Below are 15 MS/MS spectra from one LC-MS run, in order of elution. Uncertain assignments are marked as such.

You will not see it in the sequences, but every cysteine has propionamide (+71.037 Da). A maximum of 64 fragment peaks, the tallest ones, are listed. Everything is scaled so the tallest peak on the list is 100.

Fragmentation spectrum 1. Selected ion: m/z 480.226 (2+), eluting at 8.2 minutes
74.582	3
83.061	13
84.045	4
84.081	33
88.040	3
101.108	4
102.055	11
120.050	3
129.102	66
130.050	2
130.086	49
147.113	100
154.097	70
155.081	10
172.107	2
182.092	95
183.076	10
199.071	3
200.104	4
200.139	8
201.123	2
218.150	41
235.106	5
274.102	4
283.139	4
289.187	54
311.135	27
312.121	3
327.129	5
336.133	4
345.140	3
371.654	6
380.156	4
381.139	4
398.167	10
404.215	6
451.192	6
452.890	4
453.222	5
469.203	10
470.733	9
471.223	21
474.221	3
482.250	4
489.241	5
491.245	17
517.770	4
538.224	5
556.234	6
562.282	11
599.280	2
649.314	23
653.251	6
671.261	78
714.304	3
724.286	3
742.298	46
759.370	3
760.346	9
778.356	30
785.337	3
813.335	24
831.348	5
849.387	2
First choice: QAE(-18.01)SASDAAK (0.50)
Interpreted peaks:
- 84.05: immonium Q-NH3
- 84.08: immonium K-NH3
- 88.04: immonium D
- 101.11: immonium K
- 129.10: y1-H2O
- 130.09: y1-NH3
- 147.11: y1
- 172.11: a2
- 182.09: b2-H2O
- 183.08: b2-NH3
- 199.07: internal-E(-18.01)S
- 200.10: b2
- 200.14: y2-H2O
- 201.12: y2-NH3
- 218.15: y2
- 274.10: internal-ASD
- 283.14: a3
- 289.19: y3
- 311.14: b3
- 345.14: internal-ASDA
- 380.16: b4-H2O
- 381.14: b4-NH3
- 398.17: b4
- 404.22: y4
- 451.19: b5-H2O
- 469.20: b5
- 471.22: parent-H2O++
- 474.22: y5-NH3
- 491.25: y5
- 538.22: b6-H2O
- 556.23: b6
- 562.28: y6
- 649.31: y7
- 653.25: b7-H2O
- 671.26: b7
- 714.30: a8
- 724.29: b8-H2O
- 742.30: b8
- 760.35: y8
- 785.34: a9
- 813.34: b9

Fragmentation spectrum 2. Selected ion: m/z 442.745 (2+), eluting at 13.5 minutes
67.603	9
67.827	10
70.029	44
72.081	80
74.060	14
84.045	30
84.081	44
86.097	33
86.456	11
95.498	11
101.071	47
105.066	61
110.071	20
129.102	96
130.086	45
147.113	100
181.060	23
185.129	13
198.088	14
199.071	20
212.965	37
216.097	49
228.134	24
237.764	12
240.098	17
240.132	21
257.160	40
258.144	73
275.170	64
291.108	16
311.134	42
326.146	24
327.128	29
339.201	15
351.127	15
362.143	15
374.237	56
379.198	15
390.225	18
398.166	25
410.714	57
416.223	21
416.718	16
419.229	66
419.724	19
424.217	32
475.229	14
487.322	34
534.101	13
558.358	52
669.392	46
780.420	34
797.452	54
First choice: SQQ(-17.03)ALVQK (0.75)
Interpreted peaks:
- 72.08: immonium V
- 84.05: immonium Q-NH3
- 84.08: immonium K-NH3
- 86.10: immonium L/I
- 101.07: immonium Q
- 129.10: y1-H2O
- 130.09: y1-NH3
- 147.11: y1
- 185.13: internal-AL
- 198.09: b2-H2O
- 199.07: b2-NH3
- 216.10: b2
- 228.13: internal-VQ
- 240.10: internal-QQ(-17.03)
- 257.16: y2-H2O
- 258.14: y2-NH3
- 275.17: y2
- 311.13: internal-QQ(-17.03)A
- 327.13: b3
- 374.24: y3
- 398.17: b4
- 424.22: internal-QQ(-17.03)AL
- 487.32: y4
- 558.36: y5
- 669.39: y6
- 780.42: y7-NH3
- 797.45: y7

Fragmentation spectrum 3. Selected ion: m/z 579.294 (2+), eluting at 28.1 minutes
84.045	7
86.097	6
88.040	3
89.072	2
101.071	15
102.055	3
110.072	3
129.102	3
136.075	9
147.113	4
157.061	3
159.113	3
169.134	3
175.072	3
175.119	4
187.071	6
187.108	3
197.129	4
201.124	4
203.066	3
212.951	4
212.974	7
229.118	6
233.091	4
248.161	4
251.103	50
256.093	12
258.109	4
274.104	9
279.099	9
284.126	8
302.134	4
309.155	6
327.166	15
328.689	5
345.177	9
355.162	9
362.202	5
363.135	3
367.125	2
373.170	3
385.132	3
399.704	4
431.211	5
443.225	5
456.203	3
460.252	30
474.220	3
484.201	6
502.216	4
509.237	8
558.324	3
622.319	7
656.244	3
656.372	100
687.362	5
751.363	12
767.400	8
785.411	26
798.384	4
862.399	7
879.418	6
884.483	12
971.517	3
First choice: AN(+0.98)SVEPVPSTR (0.98)
Interpreted peaks:
- 84.05: immonium E-H2O
- 102.06: immonium E
- 159.11: internal-SV-CO
- 169.13: internal-PV-CO
- 175.07: internal-N(+0.98)S-CO
- 175.12: y1
- 187.07: b2
- 187.11: internal-SV
- 197.13: internal-PV
- 201.12: internal-VE-CO
- 203.07: internal-N(+0.98)S
- 229.12: internal-VE
- 256.09: b3-H2O
- 274.10: b3
- 284.13: internal-N(+0.98)SV-H2O
- 302.13: internal-N(+0.98)SV
- 328.69: y6++
- 345.18: a4
- 355.16: b4-H2O
- 373.17: b4
- 443.23: y4-NH3
- 460.25: y4
- 474.22: a5
- 484.20: b5-H2O
- 502.22: b5
- 656.37: y6
- 767.40: y7-H2O
- 785.41: y7
- 884.48: y8
- 971.52: y9

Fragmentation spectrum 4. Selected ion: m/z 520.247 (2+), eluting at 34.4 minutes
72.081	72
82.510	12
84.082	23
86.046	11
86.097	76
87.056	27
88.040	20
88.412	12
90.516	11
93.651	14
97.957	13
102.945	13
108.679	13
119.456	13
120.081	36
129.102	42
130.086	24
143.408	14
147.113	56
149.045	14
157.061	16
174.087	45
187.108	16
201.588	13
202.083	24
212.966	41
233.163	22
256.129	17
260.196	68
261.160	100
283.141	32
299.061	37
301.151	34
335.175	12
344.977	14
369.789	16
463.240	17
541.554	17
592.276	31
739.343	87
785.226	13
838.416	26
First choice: NSVFQ(+0.98)QGMK (0.90); or NSVFQQ(+0.98)GMK (0.10)
Interpreted peaks (top candidate):
- 72.08: immonium V
- 84.08: immonium K-NH3
- 87.06: a1
- 120.08: immonium F
- 129.10: y1-H2O
- 130.09: y1-NH3
- 147.11: y1
- 174.09: a2
- 187.11: internal-SV
- 202.08: b2
- 283.14: b3-H2O
- 301.15: b3
- 335.18: y3
- 463.24: y4
- 592.28: y5
- 739.34: y6
- 838.42: y7

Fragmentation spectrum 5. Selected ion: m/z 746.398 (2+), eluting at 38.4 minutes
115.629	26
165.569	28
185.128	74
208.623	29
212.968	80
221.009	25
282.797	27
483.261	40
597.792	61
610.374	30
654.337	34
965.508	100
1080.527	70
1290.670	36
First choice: LAINN(+0.98)GPNSLHGGVK (0.90)
Interpreted peaks:
- 185.13: b2
- 483.26: y10++
- 597.79: y12++
- 610.37: y6
- 654.34: y13++
- 965.51: y10
- 1080.53: y11

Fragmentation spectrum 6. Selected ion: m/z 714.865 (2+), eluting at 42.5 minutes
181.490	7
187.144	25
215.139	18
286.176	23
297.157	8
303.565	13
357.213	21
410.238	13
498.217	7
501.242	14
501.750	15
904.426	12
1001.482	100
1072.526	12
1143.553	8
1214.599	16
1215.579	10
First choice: TLAAAPSNSASPWR (0.90)
Interpreted peaks:
- 187.14: a2
- 215.14: b2
- 286.18: b3
- 357.21: b4
- 410.24: b5-H2O
- 501.24: y9++
- 904.43: y8
- 1001.48: y9
- 1072.53: y10
- 1143.55: y11
- 1214.60: y12

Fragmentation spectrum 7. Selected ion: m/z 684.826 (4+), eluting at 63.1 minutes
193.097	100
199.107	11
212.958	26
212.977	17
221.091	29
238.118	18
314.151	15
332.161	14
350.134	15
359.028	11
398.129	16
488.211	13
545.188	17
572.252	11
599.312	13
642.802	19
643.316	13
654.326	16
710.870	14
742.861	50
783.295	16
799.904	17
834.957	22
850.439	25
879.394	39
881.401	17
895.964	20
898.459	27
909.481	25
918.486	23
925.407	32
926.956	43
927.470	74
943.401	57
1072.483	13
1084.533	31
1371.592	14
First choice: GYEN(+0.98)GNFVGPTIISNVKPNM(+15.99)TCYK picked at isotope +2 (0.70); or GYENGN(+0.98)FVGPTIISNVKPNM(+15.99)TCYK picked at isotope +2 (0.15)
Interpreted peaks (top candidate):
- 193.10: a2
- 199.11: internal-PT
- 221.09: b2
- 350.13: b3
- 599.31: y15+++
- 642.80: y10++
- 742.86: y12++
- 783.30: b7
- 898.46: y15++
- 925.41: y7-H2O
- 926.96: y16++
- 943.40: y7

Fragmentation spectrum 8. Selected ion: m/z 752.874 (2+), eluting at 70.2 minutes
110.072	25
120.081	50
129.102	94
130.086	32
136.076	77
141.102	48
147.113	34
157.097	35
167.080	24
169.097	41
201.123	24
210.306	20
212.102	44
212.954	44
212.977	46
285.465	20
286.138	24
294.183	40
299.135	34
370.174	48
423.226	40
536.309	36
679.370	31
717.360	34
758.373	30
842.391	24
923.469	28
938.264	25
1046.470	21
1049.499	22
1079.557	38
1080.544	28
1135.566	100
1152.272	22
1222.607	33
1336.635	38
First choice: APNSPDMLE(+14.02)IEFK (0.90)
Interpreted peaks:
- 120.08: immonium F
- 129.10: y1-H2O
- 130.09: y1-NH3
- 141.10: a2
- 147.11: y1
- 169.10: b2
- 212.10: internal-PN
- 294.18: y2
- 299.14: internal-PNS
- 370.17: b4
- 423.23: y3
- 536.31: y4
- 679.37: y5
- 717.36: y12++
- 1135.57: y9
- 1222.61: y10
- 1336.64: y11

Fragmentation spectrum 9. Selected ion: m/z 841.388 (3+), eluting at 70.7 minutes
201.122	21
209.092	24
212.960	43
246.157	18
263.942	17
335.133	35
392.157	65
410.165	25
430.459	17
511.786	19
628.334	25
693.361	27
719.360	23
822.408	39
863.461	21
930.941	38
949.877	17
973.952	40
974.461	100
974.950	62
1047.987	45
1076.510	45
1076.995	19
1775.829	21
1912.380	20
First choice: EPGSGFSFEFTEQQ(+0.98)KEFQATAR (0.45); or EPGSGFSFEFTEQ(+0.98)QKEFQATAR (0.45)
Interpreted peaks (top candidate):
- 209.09: b2-H2O
- 246.16: y2
- 410.17: b5-H2O
- 693.36: y6
- 719.36: y12++
- 822.41: y7
- 930.94: y15++
- 974.46: y16++
- 1047.99: y17++
- 1076.51: y18++

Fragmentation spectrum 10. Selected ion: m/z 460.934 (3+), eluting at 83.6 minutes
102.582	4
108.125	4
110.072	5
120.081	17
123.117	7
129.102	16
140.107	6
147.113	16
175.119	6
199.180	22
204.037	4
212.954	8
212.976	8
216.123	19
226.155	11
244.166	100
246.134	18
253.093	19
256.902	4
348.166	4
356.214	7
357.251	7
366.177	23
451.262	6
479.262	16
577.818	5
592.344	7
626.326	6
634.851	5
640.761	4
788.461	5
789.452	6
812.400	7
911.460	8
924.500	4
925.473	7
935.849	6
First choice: LLDHLFAN(+0.98)VIPK (0.95)
Interpreted peaks:
- 110.07: immonium H
- 120.08: immonium F
- 129.10: y1-H2O
- 147.11: y1
- 199.18: a2
- 226.16: y2-H2O
- 244.17: y2
- 253.09: internal-DH
- 357.25: y3
- 366.18: internal-LDH
- 479.26: b4
- 577.82: y10++
- 592.34: b5
- 789.45: y7
- 925.47: b8

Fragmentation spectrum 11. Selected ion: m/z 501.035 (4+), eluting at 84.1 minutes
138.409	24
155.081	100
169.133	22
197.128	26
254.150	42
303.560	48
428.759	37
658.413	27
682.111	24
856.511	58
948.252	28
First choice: VPFLEFSAPGVPTGVELLK picked at isotope +1 (0.60)
Interpreted peaks:
- 169.13: a2
- 197.13: b2
- 254.15: internal-PGV
- 428.76: y8++
- 658.41: y6
- 856.51: y8

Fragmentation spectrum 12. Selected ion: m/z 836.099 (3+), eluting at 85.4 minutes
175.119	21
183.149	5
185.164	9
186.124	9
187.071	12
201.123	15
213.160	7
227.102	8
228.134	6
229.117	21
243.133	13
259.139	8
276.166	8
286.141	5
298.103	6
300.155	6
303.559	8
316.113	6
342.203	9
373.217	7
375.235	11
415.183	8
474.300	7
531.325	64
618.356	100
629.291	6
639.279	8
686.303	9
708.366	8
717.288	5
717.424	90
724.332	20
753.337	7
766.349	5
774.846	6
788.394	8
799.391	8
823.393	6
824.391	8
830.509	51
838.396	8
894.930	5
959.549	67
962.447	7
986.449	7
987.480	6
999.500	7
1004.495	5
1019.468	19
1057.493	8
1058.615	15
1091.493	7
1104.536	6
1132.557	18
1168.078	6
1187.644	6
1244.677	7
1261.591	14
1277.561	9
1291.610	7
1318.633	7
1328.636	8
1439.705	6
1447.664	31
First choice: AVCGFHLGYLEGEVELVSGVVTR picked at isotope +1 (0.99)
Interpreted peaks:
- 175.12: y1
- 185.16: internal-LV-CO
- 187.07: internal-EG
- 201.12: internal-VT
- 213.16: internal-LV
- 229.12: internal-EV
- 243.13: internal-LE
- 259.14: y2-NH3
- 276.17: y2
- 286.14: internal-GEV
- 298.10: internal-EGE-H2O
- 300.16: internal-LEG
- 316.11: internal-EGE
- 342.20: internal-VEL
- 375.24: y3
- 415.18: internal-EGEV
- 474.30: y4
- 531.33: y5
- 618.36: y6
- 686.30: b6
- 717.42: y7
- 724.33: b13++
- 799.39: b7
- 830.51: y8
- 838.40: b15++
- 894.93: b16++
- 959.55: y9
- 1019.47: b9
- 1058.62: y10
- 1132.56: b10
- 1168.08: y21++
- 1187.64: y11
- 1244.68: y12
- 1261.59: b11
- 1318.63: b12
- 1447.66: b13

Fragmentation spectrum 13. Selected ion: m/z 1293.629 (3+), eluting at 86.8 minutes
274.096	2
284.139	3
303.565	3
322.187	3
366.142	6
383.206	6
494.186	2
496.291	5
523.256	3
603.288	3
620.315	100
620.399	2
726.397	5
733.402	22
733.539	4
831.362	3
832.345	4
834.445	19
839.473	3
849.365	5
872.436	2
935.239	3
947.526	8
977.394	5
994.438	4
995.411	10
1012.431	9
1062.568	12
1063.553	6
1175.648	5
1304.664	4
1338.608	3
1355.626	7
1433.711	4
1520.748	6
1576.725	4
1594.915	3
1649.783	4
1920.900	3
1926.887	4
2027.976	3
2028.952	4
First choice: TYNDLNQYPVFPWVITNYESEELDLTLPSNFR picked at isotope +1 (0.98)
Interpreted peaks:
- 284.14: internal-PW
- 322.19: y2
- 383.21: internal-PWV
- 494.19: b4
- 496.29: internal-PWVI
- 523.26: y4
- 603.29: y5-NH3
- 620.32: y5
- 726.40: internal-PVFPWV
- 733.40: y6
- 831.36: b7-H2O
- 832.35: b7-NH3
- 834.45: y7
- 849.37: b7
- 947.53: y8
- 994.44: b8-H2O
- 995.41: b8-NH3
- 1012.43: b8
- 1062.57: y9
- 1175.65: y10
- 1304.66: y11
- 1338.61: b11-NH3
- 1355.63: b11
- 1433.71: y12
- 1520.75: y13
- 1649.78: y14
- 1926.89: y16
- 2027.98: y17

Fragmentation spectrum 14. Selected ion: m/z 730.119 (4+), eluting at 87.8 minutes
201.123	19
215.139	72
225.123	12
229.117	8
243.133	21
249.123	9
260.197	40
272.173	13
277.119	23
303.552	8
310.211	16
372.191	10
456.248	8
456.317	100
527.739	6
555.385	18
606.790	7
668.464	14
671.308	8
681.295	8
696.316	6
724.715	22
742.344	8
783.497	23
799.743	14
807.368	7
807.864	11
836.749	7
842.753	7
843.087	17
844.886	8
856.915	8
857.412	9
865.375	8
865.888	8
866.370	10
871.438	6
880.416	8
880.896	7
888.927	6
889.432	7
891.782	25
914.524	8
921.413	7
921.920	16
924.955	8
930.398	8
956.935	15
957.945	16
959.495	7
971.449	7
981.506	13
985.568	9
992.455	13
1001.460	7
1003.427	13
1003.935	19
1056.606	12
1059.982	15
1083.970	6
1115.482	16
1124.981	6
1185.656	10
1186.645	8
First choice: ELFESDLDRIM(+15.99)EHVEAAMDLVPVLK picked at isotope +2 (0.95)
Interpreted peaks:
- 201.12: internal-DL-CO
- 215.14: a2
- 225.12: b2-H2O
- 229.12: internal-DL
- 243.13: b2
- 249.12: internal-FE-CO
- 260.20: y2
- 277.12: internal-FE
- 310.21: internal-LVP
- 372.19: b3-H2O
- 456.32: y4
- 555.39: y5
- 668.46: y6
- 783.50: y7
- 799.74: y21+++
- 807.37: b13-H2O++
- 807.86: b13-NH3++
- 842.75: y22+++
- 843.09: y22+++ isotope
- 891.78: y23+++
- 914.52: y8
- 921.41: b15-H2O++
- 921.92: b15-NH3++
- 956.94: b16-H2O++
- 985.57: y9
- 992.46: b17-H2O++
- 1001.46: b17++
- 1056.61: y10
- 1115.48: b19-H2O++
- 1185.66: y11

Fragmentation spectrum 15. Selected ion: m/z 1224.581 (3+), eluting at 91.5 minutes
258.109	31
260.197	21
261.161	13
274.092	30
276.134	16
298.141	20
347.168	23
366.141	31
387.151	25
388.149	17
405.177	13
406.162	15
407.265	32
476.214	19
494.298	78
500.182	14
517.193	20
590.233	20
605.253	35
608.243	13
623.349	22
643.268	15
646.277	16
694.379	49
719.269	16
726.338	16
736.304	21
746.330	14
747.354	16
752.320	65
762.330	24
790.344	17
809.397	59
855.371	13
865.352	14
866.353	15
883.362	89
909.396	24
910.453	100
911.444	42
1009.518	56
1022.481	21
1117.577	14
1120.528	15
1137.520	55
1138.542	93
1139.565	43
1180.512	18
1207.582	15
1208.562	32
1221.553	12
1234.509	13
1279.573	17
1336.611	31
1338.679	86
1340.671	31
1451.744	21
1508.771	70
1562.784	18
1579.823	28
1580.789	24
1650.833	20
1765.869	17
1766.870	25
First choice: AFQEEFMPAETFSEFLDAAGLLSEVTDAESFLK picked at isotope +2 (0.99)
Interpreted peaks:
- 258.11: internal-QE
- 260.20: y2
- 261.16: internal-FL
- 276.13: internal-FQ
- 298.14: internal-PAE
- 347.17: b3
- 387.15: internal-QEE
- 388.15: internal-EEF-H2O
- 405.18: internal-FQE
- 406.16: internal-EEF
- 407.27: y3
- 476.21: b4
- 494.30: y4
- 605.25: b5
- 623.35: y5
- 694.38: y6
- 752.32: b6
- 809.40: y7
- 855.37: a7
- 865.35: b7-H2O
- 866.35: b7-NH3
- 883.36: b7
- 910.45: y8
- 1009.52: y9
- 1138.54: y10
- 1180.51: b10
- 1207.58: y11-H2O
- 1208.56: y11-NH3
- 1338.68: y12
- 1451.74: y13
- 1508.77: y14
- 1562.78: y15-NH3
- 1579.82: y15
- 1650.83: y16
- 1765.87: y17
- 1766.87: y17 isotope

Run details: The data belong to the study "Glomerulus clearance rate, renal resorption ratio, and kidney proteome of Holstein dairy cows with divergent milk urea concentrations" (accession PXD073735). Sample from Bos taurus. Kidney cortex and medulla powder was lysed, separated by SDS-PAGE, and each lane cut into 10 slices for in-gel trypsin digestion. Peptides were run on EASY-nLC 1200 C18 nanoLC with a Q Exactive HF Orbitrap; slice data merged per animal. Sample details: strain: German Holstein; material: kidney cortex and medulla; medium: total mixed ration, 15% crude protein. Proteins were digested with trypsin. Measured on Q Exactive HF.